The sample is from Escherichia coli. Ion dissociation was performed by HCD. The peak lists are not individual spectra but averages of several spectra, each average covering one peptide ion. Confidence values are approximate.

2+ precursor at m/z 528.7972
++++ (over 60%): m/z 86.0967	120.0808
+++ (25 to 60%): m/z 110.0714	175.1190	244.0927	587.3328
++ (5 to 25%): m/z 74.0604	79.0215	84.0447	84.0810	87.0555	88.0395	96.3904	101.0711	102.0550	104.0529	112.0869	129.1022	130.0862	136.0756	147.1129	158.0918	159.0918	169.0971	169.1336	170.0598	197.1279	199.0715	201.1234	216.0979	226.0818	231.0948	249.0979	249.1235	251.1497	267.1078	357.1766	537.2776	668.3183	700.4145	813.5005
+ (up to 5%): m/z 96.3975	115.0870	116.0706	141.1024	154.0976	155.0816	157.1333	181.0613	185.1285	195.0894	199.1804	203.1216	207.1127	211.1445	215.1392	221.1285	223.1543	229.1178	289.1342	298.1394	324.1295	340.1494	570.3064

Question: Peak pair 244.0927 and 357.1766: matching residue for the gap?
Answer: The gap equals 113.0839 and corresponds to leucine or isoleucine (L/I), which has a residue mass of 113.0841.

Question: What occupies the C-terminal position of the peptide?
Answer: Arginine, written R.

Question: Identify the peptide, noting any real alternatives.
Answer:
1. NELIPALMR (confidence 99%)

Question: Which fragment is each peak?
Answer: 84.04 (imm. E-H2O); 86.10 (imm. L/I); 87.06 (a1); 102.06 (imm. E); 104.05 (imm. M); 112.09 (imm. R-NH3); 141.10 (int PA-CO); 157.13 (int AL-CO); 158.09 (y1-NH3); 169.10 (int PA); 175.12 (y1); 185.13 (int AL); 211.14 (int IP); 216.10 (a2); 226.08 (b2-H2O); 244.09 (b2); 289.13 (y2-NH3); 340.15 (b3-NH3); 357.18 (b3); 570.31 (y5-NH3); 587.33 (y5); 700.41 (y6); 813.50 (y7)

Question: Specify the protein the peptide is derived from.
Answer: Nitrate/nitrite sensor protein NarX (narX, P0AFA2), residues 108 to 116.

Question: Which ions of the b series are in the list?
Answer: b2 and b3.

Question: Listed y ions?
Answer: y1, y5, y6 and y7.

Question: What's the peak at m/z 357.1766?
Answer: m/z 357.1766, ion b3, the first 3 residues (NEL), charge 1+.